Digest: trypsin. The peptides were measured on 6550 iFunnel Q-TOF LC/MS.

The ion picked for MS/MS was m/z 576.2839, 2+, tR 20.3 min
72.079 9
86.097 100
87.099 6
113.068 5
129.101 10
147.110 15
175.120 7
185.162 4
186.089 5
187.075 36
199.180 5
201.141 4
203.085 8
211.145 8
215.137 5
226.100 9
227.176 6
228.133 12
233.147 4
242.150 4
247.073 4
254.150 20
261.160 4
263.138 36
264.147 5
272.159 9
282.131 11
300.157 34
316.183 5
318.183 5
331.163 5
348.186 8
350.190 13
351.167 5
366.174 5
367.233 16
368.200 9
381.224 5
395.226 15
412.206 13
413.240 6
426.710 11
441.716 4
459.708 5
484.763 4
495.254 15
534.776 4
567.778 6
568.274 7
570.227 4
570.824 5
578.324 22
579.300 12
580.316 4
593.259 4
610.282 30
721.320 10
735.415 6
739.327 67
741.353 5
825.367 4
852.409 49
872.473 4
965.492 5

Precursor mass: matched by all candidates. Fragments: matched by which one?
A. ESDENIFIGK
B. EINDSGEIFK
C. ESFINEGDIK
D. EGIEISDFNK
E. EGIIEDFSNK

Chosen: E (EGIIEDFSNK).

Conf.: 0.90
Labelled peaks:
86.097,immonium L/I
129.101,y1-H2O
147.110,y1
199.180,int. II-CO
227.176,int. II
261.160,y2
272.159,a3
300.157,b3
331.163,y3-NH3
348.186,y3
395.226,b4-H2O
413.240,b4
426.710,y7++
495.254,y4
567.778,prec-NH3++
593.259,y5-NH3
610.282,y5
721.320,y6-H2O
739.327,y6
852.409,y7
965.492,y8